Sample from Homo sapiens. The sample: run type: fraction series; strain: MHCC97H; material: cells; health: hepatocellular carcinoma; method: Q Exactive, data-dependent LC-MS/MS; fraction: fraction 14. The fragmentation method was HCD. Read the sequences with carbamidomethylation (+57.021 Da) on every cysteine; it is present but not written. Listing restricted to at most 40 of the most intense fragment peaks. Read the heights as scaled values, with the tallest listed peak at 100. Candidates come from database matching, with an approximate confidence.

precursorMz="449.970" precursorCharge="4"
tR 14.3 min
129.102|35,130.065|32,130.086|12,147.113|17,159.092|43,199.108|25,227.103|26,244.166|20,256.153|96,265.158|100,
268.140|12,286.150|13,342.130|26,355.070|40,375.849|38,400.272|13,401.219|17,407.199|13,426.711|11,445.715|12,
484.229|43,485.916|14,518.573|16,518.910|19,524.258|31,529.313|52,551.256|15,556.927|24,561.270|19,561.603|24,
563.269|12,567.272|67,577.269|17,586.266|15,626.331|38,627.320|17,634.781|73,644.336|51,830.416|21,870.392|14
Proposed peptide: PEDRKPEDWDERPK [very strong]
Monoisotopic mass: 1795.8489 Da | Bonds covered: 10 of 13 | Protein match: Calnexin (CANX, P27824) | Organism: Homo sapiens | Neutral mass: 1795.851 Da
Explained peaks:
- y1-H2O, 129.10
- y1-NH3, 130.09
- y1, 147.11
- imm. W, 159.09
- a2, 199.11
- b2, 227.10
- y2, 244.17
- y4-H2O²⁺, 256.15
- y4²⁺, 265.16
- int. ER-H2O, 268.14
- int. ER, 286.15
- b3, 342.13
- y6-NH3²⁺, 407.20
- b7²⁺, 426.71
- prec-NH3⁴⁺, 445.72
- b8²⁺, 484.23
- y11³⁺, 485.92
- b12³⁺, 518.57
- b12³⁺ iso1, 518.91
- y12³⁺, 524.26
- y4, 529.31
- y13³⁺, 567.27
- b9²⁺, 577.27
- b5, 626.33
- b10²⁺, 634.78
- y5, 644.34
- y6, 830.42